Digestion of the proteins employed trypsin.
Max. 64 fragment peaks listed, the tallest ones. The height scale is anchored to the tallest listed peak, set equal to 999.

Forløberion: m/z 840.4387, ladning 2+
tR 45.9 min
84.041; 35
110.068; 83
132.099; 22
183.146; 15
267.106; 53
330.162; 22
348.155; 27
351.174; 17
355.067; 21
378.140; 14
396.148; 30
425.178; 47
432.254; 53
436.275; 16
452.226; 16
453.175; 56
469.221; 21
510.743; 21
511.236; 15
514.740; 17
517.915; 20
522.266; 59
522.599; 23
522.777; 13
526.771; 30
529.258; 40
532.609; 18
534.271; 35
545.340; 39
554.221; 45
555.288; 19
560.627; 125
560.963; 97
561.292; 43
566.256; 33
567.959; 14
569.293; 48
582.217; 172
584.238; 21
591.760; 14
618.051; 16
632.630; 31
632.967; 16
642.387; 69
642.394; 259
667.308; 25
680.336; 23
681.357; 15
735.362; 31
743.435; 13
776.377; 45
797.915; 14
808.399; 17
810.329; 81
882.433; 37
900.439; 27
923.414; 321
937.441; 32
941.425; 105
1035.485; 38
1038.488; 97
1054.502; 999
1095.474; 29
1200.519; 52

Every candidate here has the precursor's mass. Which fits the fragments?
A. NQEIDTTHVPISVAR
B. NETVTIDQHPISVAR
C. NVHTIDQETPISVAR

C
Ion types: b and y; matched: 4 for A, 4 for B and 11 for C.

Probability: 99%
Ions assigned: 432.254 [y4], 545.340 [y5], 642.394 [y6], 743.435 [y7], 351.174 [b3], 452.226 [b4], 680.336 [b6], 808.399 [b7], 937.441 [b8], 469.221 [b8++], 1038.488 [b9], 510.743 [b9-H2O++], 511.236 [b9-NH3++]